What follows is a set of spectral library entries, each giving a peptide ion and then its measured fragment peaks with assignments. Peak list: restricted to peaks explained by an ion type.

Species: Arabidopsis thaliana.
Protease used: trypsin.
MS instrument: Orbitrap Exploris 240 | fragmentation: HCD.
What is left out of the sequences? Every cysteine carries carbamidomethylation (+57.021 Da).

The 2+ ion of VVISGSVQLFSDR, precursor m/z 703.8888
120.0812 29 imm F
171.1498 100 a2
173.1292 11 int(IS-28)
175.1195 37 y1
199.1448 83 b2
201.1233 15 int(IS)
312.2292 11 b3
377.1807 9 y3
524.2471 17 y4
637.3344 14 y5
765.3927 25 y6
864.4546 11 y7
951.4882 12 y8
1008.5122 47 y9
1077.5228 11 y10-18
1078.5304 13 y10-17
1095.5463 93 y10
1208.6338 57 y11
Confidence in the match: 99%

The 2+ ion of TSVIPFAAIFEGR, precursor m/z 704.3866
120.0813 31 imm F
171.0768 10 b2-18
175.1200 10 y1
189.0879 20 b2
232.1415 10 y2
270.1462 100 b3-18
288.1567 38 b3
763.4124 12 y7
1007.5335 65 y9
Confidence in the match: 99%